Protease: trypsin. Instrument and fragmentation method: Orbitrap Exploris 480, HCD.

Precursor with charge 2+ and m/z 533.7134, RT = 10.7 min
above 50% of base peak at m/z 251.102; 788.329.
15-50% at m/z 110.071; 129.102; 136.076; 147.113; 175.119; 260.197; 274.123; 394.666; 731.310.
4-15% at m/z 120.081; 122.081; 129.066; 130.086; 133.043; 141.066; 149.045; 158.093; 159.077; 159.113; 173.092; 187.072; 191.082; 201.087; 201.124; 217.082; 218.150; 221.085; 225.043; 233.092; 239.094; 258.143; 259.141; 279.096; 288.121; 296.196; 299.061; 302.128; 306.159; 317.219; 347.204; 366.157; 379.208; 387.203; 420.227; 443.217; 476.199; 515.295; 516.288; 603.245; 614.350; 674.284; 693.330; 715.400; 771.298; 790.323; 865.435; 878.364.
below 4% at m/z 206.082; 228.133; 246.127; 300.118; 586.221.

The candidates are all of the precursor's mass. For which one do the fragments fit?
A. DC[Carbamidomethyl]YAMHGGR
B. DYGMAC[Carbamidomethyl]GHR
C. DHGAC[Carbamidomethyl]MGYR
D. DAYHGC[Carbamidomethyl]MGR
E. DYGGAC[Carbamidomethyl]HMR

DYGGAC[Carbamidomethyl]HMR, choice E. For the b and y ions, the match counts are 2 for A, 7 for B, 3 for C, 3 for D and 12 for E.

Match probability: 99%
Fragment annotation: 110.071 is imm. H | 129.066 is internal GA | 133.043 is imm. C(cam) | 136.076 is imm. Y | 158.093 is y1-NH3 | 175.119 is y1 | 251.102 is a2 | 279.096 is b2 | 302.128 is y4++ | 306.159 is y2 | 366.157 is y6++ | 394.666 is y7++ | 443.217 is y3 | 476.199 is y8++ | 586.221 is y4-NH3 | 603.245 is y4 | 674.284 is y5 | 731.310 is y6 | 771.298 is y7-NH3 | 788.329 is y7